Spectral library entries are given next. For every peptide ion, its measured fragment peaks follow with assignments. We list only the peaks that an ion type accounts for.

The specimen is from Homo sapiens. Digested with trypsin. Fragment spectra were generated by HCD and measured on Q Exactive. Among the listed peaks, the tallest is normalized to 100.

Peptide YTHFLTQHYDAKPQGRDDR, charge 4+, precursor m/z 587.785
110.071	100	immonium H
120.081	10	immonium F
136.076	36	immonium Y
175.119	43	y1
237.123	20	a2
239.114	14	internal TH
257.139	11	internal HF-CO
265.118	6	b2
285.134	16	internal HF
290.146	50	y2
384.166	9	b3-H2O
402.177	14	b3
422.206	13	y7^2
486.566	20	y12^3
514.752	6	b8^2
547.018	9	y18^4
547.269	9	y18^4 13C
549.242	6	b4
562.934	12	y14^3
579.285	46	y10^2
583.531	6	prec-NH3^4
600.629	17	y15^3
649.653	35	y16^3
652.310	7	y11-NH3^2
660.817	64	y11^2
695.339	12	y17^3
695.672	21	y17^3 13C
720.341	6	y12-H2O^2
729.348	26	y12^2
793.379	6	y13^2
826.379	9	y7-NH3
843.899	13	y14^2
844.401	16	y14^2 13C
891.435	8	b7
900.443	12	y15^2
973.977	9	y16^2
Reliability: confident

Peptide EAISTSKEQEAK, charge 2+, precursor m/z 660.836
102.055	4	a1
129.102	34	y1-H2O
130.086	8	y1-NH3
147.113	19	y1
173.092	22	a2
183.076	13	b2-H2O
201.087	58	b2
201.123	8	y2-NH3
218.150	26	y2
296.160	7	b3-H2O
314.170	9	b3
329.181	4	y3-H2O
347.192	4	y3
383.192	8	b4-H2O
401.203	4	b4
458.224	3	y4-NH3
460.737	7	y8^2
475.250	9	y4
495.248	4	y9-H2O^2
504.253	30	y9^2
515.244	3	internal KEQE
551.790	3	y10-H2O^2
560.795	26	y10^2
586.283	5	y5-H2O
596.314	11	y11^2
604.293	14	y5
651.830	41	prec-H2O^2
732.388	12	y6
819.419	35	y7
828.409	4	b8-H2O
902.451	6	y8-H2O
920.466	39	y8
956.467	3	b9-H2O
974.477	6	b9
989.488	8	y9-H2O
1007.498	100	y9
1085.509	5	b10-H2O
1103.519	6	b10
1120.583	16	y10
Reliability: confident

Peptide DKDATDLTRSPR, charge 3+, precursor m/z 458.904
112.087	3	immonium R-NH3
159.076	3	internal DA-CO
175.119	6	y1
187.071	2	internal DA
226.118	10	b2-H2O
227.103	3	b2-NH3
244.129	4	b2
272.171	2	y2
288.118	2	internal DAT
341.145	2	b3-H2O
356.217	1	y6-H2O^2
359.156	2	b3
359.204	3	y3
365.221	25	y6^2
420.561	4	y11^3
422.735	3	y7^2
452.900	3	prec-H2O^3
453.232	5	prec-NH3^3
473.258	9	y8^2
498.275	3	y4-NH3
499.772	3	y9-H2O^2
508.777	47	y9^2
557.285	4	y10-H2O^2
566.290	100	y10^2
599.325	8	y5-NH3
712.410	4	y6-NH3
827.436	4	y7-NH3
928.477	2	y8-NH3
Reliability: confident